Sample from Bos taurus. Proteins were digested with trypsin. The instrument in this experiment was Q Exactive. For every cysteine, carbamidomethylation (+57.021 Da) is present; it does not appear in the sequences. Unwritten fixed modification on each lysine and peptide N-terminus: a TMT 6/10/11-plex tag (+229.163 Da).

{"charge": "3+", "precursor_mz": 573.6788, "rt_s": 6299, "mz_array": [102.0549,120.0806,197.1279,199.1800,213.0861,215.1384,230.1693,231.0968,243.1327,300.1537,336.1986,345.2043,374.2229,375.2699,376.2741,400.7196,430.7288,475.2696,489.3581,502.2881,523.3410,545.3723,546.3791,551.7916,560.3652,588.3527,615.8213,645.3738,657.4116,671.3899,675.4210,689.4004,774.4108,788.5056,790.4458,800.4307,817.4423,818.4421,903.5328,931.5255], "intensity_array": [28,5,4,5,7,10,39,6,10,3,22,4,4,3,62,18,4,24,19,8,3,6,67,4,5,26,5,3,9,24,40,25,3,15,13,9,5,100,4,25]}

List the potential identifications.
GSTLTEILEGLK
Confidence: very likely, 90%

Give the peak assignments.
102.0549 → imm(E)
197.1279 → internal TL-H2O
213.0861 → internal TE-H2O
215.1384 → internal TL
230.1693 → intact tag
231.0968 → internal TE
243.1327 → internal EI
300.1537 → internal LEG
374.2229 → b_2
376.2741 → y_1
475.2696 → b_3
489.3581 → y_2
546.3791 → y_3
588.3527 → b_4
657.4116 → y_4-H2O
671.3899 → b_5-H2O
675.4210 → y_4
689.4004 → b_5
788.5056 → y_5
790.4458 → a_6
800.4307 → b_6-H2O
818.4421 → b_6
903.5328 → a_7
931.5255 → b_7

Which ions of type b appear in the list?
b2, b3, b4, b5, b6 and b7.

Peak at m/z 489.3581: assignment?
m/z: 489.3581 | Ion: y_2 | Description: the last 2 residues (LK), charge 1+